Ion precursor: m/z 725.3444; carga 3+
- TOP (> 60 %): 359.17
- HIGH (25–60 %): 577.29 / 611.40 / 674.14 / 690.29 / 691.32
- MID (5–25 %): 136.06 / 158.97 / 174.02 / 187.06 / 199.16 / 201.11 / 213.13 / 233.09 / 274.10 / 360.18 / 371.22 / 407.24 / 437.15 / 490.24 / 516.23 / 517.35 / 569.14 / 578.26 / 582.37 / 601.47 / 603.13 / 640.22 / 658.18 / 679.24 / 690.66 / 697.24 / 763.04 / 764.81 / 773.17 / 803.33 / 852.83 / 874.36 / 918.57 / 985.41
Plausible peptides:
1. NSEWIHLFNDDIISMPDK (good, 90%)
PTMs: none; Molecular formula: C97H144N24O31S; Matched intensity: 39%; Cleavages seen: 7 of 17; From protein: Uncharacterized protein (Tery_1943, Q113X7); Taxon: Trichodesmium erythraeum
Fragment matches: imm(W) (158.97) | a2 (174.02) | y3 (359.17) | y3 isotope (360.18) | y4 (490.24) | y9++ or b4 (517.35) | y5 (577.29) | y5 isotope (578.26) | y6 (690.29) | y13++ (773.17) | y7 (803.33) | y8 (918.57)

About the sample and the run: The sample was obtained from Trichodesmium erythraeum IMS101. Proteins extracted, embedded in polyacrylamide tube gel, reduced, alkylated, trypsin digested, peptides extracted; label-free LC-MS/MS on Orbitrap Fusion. Conditions of this sample: strain: IMS101. Protein cleavage by trypsin. The instrument was Orbitrap Fusion. Low-resolution MS/MS; allow 0.5 m/z on fragment masses.